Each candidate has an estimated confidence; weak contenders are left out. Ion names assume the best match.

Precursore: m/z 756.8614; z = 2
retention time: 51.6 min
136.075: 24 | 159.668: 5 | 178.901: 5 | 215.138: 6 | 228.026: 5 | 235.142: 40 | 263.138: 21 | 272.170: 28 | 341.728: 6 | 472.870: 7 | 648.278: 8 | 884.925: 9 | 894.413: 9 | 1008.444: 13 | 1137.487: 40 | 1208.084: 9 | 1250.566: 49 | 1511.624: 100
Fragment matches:
y10: 1250.566
a2: 235.142
y9: 1137.487
y2: 272.170
Y immonium: 136.075
b2: 263.138
y8: 1008.444
y7: 894.413
Match: YVIENC[Carbamidomethyl]DAYIPR - high
PTMs: carbamidomethylation on C6; Intensity explained: 58%; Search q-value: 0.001; Precursor neutral mass: 1511.708 Da; Order not fixed by the main ion series: Y1-V2, C6-I10, P11-R12

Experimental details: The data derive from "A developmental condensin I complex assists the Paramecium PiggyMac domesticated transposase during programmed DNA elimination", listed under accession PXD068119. In terms of species, the sample is from Paramecium tetraurelia. Proteolytic enzyme: trypsin. Data acquired on timsTOF Pro 2.